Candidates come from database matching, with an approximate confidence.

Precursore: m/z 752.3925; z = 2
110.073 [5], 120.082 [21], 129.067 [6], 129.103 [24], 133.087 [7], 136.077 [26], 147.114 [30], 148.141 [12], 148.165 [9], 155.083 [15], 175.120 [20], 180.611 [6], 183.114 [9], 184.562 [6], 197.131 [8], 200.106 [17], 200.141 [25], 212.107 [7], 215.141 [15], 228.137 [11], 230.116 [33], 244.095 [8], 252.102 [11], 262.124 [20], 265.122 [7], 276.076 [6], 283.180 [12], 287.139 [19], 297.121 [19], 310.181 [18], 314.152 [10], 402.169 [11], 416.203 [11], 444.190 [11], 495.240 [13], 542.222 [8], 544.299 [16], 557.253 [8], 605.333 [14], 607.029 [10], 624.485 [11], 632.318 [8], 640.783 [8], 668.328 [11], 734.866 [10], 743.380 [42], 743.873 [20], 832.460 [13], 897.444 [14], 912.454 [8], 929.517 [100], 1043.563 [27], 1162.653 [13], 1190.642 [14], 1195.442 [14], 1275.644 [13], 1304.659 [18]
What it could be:
- QANFNPNISTLER - very high
Mods: none
Molecular formula: C64H102N20O22
Monoisotopic mass: 1502.7478 Da
Precursor mass error: +15.1 ppm
Intensity explained: 52%
Backbone bonds with an ion: 7 of 12
Matched peaks: 175.120 y1 +R, 605.333 y5, 832.460 y7 +NI, 929.517 y8 +P, 1043.563 y9 +N, 1190.642 y10 +F, 1304.659 y11 +N, 200.106 b2 +QA, 314.152 b3 +N, 287.139 y2-NH3, 297.121 b3-NH3, 444.190 b4-NH3, 557.253 b5-H2O, 743.380 prec-H2O²⁺, 743.873 prec-NH3²⁺, 197.131 internal TL-H2O, 200.141 internal NI-CO, 212.107 internal NP, 215.141 internal TL, 228.137 internal NI, 262.124 internal NF, 120.082 imm(F)

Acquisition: Protease: trypsin. Spectra were acquired by HCD fragmentation; the instrument was Orbitrap Fusion.